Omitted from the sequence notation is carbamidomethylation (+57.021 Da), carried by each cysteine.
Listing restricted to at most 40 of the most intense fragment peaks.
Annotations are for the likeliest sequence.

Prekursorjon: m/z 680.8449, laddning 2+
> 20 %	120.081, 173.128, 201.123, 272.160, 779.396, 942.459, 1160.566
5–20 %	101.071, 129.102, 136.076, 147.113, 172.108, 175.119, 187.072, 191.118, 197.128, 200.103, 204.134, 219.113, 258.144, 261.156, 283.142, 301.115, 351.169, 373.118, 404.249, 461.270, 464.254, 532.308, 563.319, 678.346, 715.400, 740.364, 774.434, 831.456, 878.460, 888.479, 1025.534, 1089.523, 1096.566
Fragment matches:
mz,ion
147.113,y1+
351.169,y3+
464.254,y4+
563.319,y5+
678.346,y6+
779.396,y7+
942.459,y8+
1089.523,y9+
1160.566,y10+
201.123,b2+
272.160,b3+
129.102,y1-H2O+
715.400,y7-CH4SO+
878.460,y8-CH4SO+
1025.534,y9-CH4SO+
1096.566,y10-CH4SO+
173.128,a2+
191.118,internal-AF-CO
219.113,internal-AF
120.081,immonium F
136.076,immonium Y
Peptide matches:
  SIAFYTDVLGM[Oxidation]K (secure)
Molecular formula: C62H97N13O19S; Precursor error: +0.6 ppm; Intensity explained: 76%; Cleavages seen: 9 of 11; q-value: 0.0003; Order not shown by the fragments: S1-I2, G10-M11

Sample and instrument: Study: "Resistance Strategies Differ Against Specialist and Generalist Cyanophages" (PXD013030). The sample: organism: Synechococcus; treatment: cyanophage infection. The digesting enzyme was trypsin. Acquisition details: instrument Q Exactive, fragmentation HCD.